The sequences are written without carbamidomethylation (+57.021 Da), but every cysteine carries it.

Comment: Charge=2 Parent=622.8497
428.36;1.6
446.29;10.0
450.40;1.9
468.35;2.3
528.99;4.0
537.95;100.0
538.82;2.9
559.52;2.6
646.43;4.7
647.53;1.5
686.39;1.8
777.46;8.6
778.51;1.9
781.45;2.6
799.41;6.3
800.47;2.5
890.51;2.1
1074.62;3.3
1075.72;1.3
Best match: GIPSIMSLPTTK (prob. 0.99)
Modifications: none | Chemical formula: C55H97N13O17S | Mass error: +0.2 ppm | Share of listed intensity explained: 97% | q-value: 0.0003 | Protein: Flagellum-adhesion glycoprotein (TCDM_03244, V5BP43) | Residues: 280-291
Fragment matches:
428.36;1.6 ?
446.29;10.0 y4
450.40;1.9 b5-18
468.35;2.3 b5
528.99;4.0 y10-18^2+
537.95;100.0 y10^2+
538.82;2.9 ?
559.52;2.6 y5
646.43;4.7 y6
647.53;1.5 y6 isotope
686.39;1.8 b7
777.46;8.6 y7
778.51;1.9 y7 isotope
781.45;2.6 b8-18
799.41;6.3 b8
800.47;2.5 b8 isotope
890.51;2.1 y8
1074.62;3.3 y10
1075.72;1.3 y10 isotope

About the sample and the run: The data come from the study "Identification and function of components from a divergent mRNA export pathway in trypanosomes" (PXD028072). The specimen is from Trypanosoma cruzi Dm28c. The sample: strain: Dm28c; genotype: wild type. Proteins were subjected to digestion with trypsin. MS instrument: LTQ Orbitrap XL ETD. The fragment scans are low resolution (about ±0.5 m/z).